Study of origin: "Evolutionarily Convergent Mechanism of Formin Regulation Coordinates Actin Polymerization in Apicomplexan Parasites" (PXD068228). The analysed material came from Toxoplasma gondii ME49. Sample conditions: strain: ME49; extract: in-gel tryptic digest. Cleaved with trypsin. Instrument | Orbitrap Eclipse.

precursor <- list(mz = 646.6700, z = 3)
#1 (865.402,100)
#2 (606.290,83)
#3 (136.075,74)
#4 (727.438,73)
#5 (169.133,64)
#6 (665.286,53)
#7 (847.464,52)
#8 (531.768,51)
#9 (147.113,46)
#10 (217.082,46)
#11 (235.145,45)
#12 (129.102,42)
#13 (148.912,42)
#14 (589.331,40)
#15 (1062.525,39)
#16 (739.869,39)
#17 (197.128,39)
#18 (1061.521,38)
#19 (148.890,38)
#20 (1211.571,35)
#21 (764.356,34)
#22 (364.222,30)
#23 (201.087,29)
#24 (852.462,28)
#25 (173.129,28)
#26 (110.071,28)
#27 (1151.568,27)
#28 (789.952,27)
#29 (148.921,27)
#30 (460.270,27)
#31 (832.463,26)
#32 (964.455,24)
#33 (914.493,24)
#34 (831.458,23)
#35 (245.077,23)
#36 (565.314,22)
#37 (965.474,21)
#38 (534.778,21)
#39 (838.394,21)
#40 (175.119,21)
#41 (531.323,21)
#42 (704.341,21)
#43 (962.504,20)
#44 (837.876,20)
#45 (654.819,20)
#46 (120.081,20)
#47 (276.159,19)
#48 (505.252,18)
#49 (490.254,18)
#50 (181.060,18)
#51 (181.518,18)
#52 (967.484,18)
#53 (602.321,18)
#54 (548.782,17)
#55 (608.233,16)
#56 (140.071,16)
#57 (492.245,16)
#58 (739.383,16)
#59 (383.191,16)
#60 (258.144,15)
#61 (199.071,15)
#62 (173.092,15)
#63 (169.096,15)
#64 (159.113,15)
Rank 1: DEDGKRPGGALDPVALAEK
Est. probability: 0.99
Modifications: none | Elemental formula: C82H136N24O30 | Cleavages seen: 9 of 18 | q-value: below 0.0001
Peaks accounted for: 606.290 (b(12)++) | 727.438 (y(7)) | 847.464 (y(17)++) | 147.113 (y(1)) | 217.082 (a(2)) | 129.102 (y(1)-H2O) | 739.869 (b(15)++) | 1211.571 (b(12)) | 364.222 (y(7)++) | 789.952 (y(16)++) | 460.270 (y(4)) | 245.077 (b(2)) | 565.314 (y(17)+++) | 531.323 (y(5)) | 704.341 (b(14)++) | 654.819 (b(13)++) | 276.159 (y(2)) | 548.782 (b(11)++) | 383.191 (DPVA internal) | 258.144 (y(2)-H2O)
Likely interfering peptide: ETPVTVC(cam)GWSR, 2+, precursor 646.31. Ions: 175.119 (y(1)) | 505.252 (y(4)) | 665.286 (y(5)) | 764.356 (y(6)) | 865.402 (y(7)) | 1061.521 (y(9))